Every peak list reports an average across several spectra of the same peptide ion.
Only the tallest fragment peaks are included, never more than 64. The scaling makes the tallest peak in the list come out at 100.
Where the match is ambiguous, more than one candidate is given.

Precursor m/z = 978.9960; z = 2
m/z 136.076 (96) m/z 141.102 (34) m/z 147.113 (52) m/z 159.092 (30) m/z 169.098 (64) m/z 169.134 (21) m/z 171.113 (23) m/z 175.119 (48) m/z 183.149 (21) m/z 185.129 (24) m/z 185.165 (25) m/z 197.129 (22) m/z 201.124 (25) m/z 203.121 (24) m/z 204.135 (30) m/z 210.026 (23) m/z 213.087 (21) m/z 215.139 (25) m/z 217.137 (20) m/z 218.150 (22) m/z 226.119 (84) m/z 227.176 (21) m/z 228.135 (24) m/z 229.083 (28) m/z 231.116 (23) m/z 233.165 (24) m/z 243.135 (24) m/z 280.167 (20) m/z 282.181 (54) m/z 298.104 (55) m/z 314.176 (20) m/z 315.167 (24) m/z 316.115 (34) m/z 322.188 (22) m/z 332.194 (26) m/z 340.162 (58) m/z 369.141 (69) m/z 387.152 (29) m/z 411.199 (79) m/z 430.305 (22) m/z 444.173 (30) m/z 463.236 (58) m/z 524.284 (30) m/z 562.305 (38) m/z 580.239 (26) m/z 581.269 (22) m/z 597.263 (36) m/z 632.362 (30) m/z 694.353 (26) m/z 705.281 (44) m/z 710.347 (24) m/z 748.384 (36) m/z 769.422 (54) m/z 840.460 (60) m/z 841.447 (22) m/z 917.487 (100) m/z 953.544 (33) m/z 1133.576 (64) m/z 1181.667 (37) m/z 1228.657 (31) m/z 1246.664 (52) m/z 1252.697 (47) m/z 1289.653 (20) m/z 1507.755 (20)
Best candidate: DAPQN(+0.98)AIIGGASLWVMQGK [90%]
Modifications: deamidation on N5 | Molecular formula: C86H137N23O27S | Backbone bonds with an ion: 8 of 18 | From protein: sn-glycerol-3-phosphate-binding periplasmic protein UgpB (ugpB, P0AG80) | Protein positions: 298-316 | Organism: Escherichia coli
Annotated peaks:
  147.113 y1
  159.092 imm W
  204.135 y2
  315.167 y3-17
  332.194 y3
  463.236 y4
  562.305 y5
  580.239 b6-18
  748.384 y6
  1133.576 y11
  1228.657 y12-18
  1246.664 y12

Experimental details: This sample is of Escherichia coli origin. Spectra were acquired by HCD fragmentation.